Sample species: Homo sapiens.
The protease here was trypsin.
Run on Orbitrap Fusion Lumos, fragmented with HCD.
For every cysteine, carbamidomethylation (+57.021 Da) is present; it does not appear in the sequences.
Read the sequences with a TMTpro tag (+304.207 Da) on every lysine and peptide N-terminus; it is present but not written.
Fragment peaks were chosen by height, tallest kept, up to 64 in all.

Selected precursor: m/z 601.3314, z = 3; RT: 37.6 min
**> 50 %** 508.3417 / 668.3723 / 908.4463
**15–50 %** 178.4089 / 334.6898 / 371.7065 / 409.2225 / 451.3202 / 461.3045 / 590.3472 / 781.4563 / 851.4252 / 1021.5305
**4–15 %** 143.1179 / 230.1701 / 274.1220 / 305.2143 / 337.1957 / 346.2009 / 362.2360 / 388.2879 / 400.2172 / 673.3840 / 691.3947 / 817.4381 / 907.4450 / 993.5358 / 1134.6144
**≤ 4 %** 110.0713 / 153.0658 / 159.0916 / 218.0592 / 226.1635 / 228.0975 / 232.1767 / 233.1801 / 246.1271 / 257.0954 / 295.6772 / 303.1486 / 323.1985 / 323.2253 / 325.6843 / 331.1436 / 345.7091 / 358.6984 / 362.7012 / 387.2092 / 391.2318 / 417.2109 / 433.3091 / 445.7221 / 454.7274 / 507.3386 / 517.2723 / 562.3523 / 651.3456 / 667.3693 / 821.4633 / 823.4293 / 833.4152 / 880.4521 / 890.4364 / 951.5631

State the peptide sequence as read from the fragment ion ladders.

The 3+ precursor ion, m/z 601.3314, has neutral mass 1800.972 Da.

y ions, from the C-terminus, starting at water plus a proton (19.018):
y1 451.3202: +432.3024 = K(+304.21)
y2 508.3417: +57.0215 = G
y3 668.3723: +160.0306 = C(+57.02)
y4 781.4563: +113.0840 = L/I
y6 951.5631: +170.1068 = a mass that would fit A + V, or G + L/I
What is left from the last y ion to MH+: 850.42 = a gap of unknown composition

b ladder (N-terminus first), start = proton (1.007):
b1 362.2360: +361.2287 = G with the terminal +304.21
b2 461.3045: +99.0685 = V
b3 590.3472: +129.0427 = E
b4 691.3947: +101.0475 = T
b5 851.4252: +160.0305 = C(+57.02)
b6 908.4463: +57.0211 = G
b7 1021.5305: +113.0842 = L/I
b8 1134.6144: +113.0839 = L/I
From: last b ion; to: whole peptide (MH+ - H2O); difference: 649.35 = a gap of unknown composition

The match is GVETCGILCGK (calculated mass 1800.972 Da). The steps do not tell L from I, so the letters chosen there are not shown by the ladders.

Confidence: 99%
Assignments:
908.4463 → b6+
668.3723 → y3+
508.3417 → y2+
781.4563 → y4+
1021.5305 → b7+
590.3472 → b3+
451.3202 → y1+
334.6898 → y3++
461.3045 → b2+
851.4252 → b5+
691.3947 → b4+
993.5358 → a7+
673.3840 → b4-H2O+
305.2143 → intact tag
1134.6144 → b8+
274.1220 → internal LC
362.2360 → b1+
218.0592 → internal CG
391.2318 → y4++
823.4293 → a5+
880.4521 → a6+
246.1271 → internal LC-CO
951.5631 → y6+
387.2092 → internal ILC
890.4364 → b6-H2O+
226.1635 → y1++
433.3091 → a2+
833.4152 → b5-H2O+
331.1436 → internal CGI
562.3523 → a3+
651.3456 → y3-NH3+